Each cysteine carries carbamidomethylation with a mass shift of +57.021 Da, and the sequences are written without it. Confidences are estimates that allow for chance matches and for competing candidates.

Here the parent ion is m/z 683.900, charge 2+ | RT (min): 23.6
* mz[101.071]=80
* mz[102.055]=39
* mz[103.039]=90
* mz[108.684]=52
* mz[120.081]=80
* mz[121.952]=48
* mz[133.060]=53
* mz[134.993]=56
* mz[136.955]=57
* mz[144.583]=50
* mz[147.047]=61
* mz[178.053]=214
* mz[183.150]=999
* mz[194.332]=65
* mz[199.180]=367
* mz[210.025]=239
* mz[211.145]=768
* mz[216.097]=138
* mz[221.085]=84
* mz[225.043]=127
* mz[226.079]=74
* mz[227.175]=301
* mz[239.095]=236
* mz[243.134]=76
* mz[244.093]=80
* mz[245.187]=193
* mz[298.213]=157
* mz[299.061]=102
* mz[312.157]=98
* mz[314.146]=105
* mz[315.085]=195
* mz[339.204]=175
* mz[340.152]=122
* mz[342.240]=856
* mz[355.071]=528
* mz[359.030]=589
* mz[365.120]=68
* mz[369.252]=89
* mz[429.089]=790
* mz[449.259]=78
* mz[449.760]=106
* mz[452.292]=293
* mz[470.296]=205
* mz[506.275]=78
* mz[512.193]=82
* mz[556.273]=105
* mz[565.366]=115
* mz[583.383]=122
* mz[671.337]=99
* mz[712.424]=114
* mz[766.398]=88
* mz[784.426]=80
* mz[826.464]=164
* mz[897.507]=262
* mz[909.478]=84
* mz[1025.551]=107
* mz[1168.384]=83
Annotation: [(245.187, "y2 +IL"), (342.240, "y3 +P"), (784.426, "y7"), (227.175, "b2 +II"), (298.213, "b3 +A"), (369.252, "b4 +A"), (470.296, "b5 +T"), (583.383, "b6 +I"), (712.424, "b7 +E"), (826.464, "b8 +N"), (897.507, "b9 +A"), (1025.551, "b10 +Q"), (452.292, "b5-H2O"), (565.366, "b6-H2O"), (199.180, "a2"), (314.146, "internal NAQ"), (339.204, "internal QPI"), (101.071, "imm(Q)"), (102.055, "imm(E)")]
First choice: IIAATIENAQPIL
Chance of being right: 99%
Elemental formula: C62H107N15O19; Theoretical neutral mass: 1365.7868 Da; Intensity explained: 36%; Backbone bonds with an ion: 10 of 12; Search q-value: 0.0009; Source protein: Keratin, type I cytoskeletal 16 (KRT16, P08779); Protein's organism: Homo sapiens; Specificity: one end was not made by the enzyme

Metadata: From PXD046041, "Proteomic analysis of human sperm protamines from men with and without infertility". The sample under study is from Homo sapiens. Recorded for this sample: material: sperm; extract: acid-extracted protamines, gel bands of protamine 1 and 2. The protease used was trypsin. Data were collected on Orbitrap Fusion Lumos.